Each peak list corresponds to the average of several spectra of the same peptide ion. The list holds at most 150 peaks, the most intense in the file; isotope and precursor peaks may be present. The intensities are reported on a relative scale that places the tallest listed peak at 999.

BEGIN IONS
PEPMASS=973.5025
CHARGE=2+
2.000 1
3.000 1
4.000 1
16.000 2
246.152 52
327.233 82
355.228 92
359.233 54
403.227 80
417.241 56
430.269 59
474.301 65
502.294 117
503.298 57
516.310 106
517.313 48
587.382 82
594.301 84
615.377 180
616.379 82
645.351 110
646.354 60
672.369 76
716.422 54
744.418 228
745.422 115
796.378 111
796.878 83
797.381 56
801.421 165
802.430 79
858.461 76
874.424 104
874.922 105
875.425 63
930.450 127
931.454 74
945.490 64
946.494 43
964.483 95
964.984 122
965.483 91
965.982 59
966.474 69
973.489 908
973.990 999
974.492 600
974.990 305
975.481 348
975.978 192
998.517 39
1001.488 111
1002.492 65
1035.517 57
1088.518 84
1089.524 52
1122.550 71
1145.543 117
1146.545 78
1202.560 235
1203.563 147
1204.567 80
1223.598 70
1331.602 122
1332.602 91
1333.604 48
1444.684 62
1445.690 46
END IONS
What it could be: {"VVGVFLEGGSAEENQAIAR": "almost certain"}
Modified residues: none | Explained intensity: 81% | Cleavages seen: 12 of 18 | Order taken from the database: G3-V4, N14-Q15, A18-R19
Peaks accounted for:
m/z 973.99: prec²⁺ isotope
m/z 973.49: prec²⁺
m/z 974.49: prec²⁺ 2nd isotope
m/z 974.99: prec²⁺ 3rd isotope
m/z 1202.56: y12
m/z 744.42: b7
m/z 615.38: b6
m/z 1203.56: y12 isotope
m/z 930.45: y8
m/z 964.98: prec-NH3²⁺
m/z 1331.60: y13
m/z 502.29: b5
m/z 745.42: b7 isotope
m/z 1001.49: y9
m/z 796.38: y15²⁺
m/z 874.92: y17²⁺ isotope
m/z 874.42: y17²⁺
m/z 964.48: prec-H2O²⁺
m/z 355.23: b4
m/z 1332.60: y13 isotope
m/z 965.48: prec-NH3²⁺ isotope
m/z 1088.52: y10
m/z 796.88: y15²⁺ isotope
m/z 327.23: a4
m/z 587.38: a6
m/z 616.38: b6 isotope
m/z 403.23: int(VGVF)
m/z 1204.57: y12 2nd isotope
m/z 858.46: b9
m/z 672.37: y6
m/z 931.45: y8 isotope
m/z 966.47: prec-NH3²⁺ 3rd isotope
m/z 474.30: a5
m/z 1002.49: y9 isotope
m/z 945.49: b10
m/z 875.43: y17²⁺ 2nd isotope
m/z 1444.68: y14
m/z 965.98: prec-NH3²⁺ 2nd isotope
m/z 430.27: y4
m/z 503.30: b5 isotope
m/z 797.38: y15²⁺ 2nd isotope
m/z 417.24: int(GVFL)
m/z 359.23: y3
m/z 716.42: a7
m/z 1089.52: y10 isotope
m/z 246.15: y2
m/z 1333.60: y13 2nd isotope
m/z 1445.69: y14 isotope
m/z 946.49: b10 isotope
m/z 998.52: b11-H2O

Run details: Species of origin: Zea mays. Fragmentation mode: CID.